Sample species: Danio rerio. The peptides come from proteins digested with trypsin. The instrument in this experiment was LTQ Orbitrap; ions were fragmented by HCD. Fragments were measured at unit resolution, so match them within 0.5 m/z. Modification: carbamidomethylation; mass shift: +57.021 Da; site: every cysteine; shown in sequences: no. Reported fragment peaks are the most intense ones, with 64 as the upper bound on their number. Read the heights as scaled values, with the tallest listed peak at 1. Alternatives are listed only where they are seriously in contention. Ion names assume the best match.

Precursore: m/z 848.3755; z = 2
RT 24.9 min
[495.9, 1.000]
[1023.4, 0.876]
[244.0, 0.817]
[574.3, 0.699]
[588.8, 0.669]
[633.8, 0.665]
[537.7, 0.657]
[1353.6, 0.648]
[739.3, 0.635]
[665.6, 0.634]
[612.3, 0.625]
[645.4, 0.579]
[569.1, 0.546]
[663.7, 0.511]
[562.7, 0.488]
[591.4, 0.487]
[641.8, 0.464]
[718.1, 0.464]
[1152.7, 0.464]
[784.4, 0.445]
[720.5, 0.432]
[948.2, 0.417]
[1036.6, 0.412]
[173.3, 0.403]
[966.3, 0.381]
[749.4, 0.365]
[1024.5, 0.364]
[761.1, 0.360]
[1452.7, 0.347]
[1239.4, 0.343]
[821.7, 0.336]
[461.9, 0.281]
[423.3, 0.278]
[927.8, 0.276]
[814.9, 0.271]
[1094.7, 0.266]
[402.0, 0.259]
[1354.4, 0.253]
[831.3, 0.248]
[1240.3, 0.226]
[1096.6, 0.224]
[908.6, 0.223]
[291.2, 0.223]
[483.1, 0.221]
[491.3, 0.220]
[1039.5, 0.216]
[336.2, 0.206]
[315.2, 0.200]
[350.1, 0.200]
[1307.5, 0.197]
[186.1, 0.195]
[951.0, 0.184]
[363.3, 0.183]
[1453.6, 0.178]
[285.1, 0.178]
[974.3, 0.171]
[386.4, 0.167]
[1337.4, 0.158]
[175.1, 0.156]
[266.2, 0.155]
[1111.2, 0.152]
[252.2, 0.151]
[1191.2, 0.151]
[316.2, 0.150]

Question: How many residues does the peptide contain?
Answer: 16 residues long.

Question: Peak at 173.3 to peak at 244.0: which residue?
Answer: A gap of 70.7 fits alanine (A), residue mass 71.0.

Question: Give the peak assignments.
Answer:
175.1 → y1
591.4 → y5
966.3 → y8
1023.4 → y9
1152.7 → y10
1239.4 → y11
1353.6 → y12
1452.7 → y13
173.3 → b2
244.0 → b3
831.3 → b9
315.2 → a4
1024.5 → y9 M+1
1240.3 → y11 M+1
1453.6 → y13 M+1

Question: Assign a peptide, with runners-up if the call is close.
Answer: TAAVNSEGTNCPSTMR [99%]

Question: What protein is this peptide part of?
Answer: Agrin (agrn, A0A8M9PKT2), residues 1115 to 1130.

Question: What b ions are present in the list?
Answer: b2, b3 and b9.

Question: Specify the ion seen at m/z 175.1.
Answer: It is y1 at m/z 175.1: the last residue (R), charge 1+.

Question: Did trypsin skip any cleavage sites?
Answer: No missed cleavages.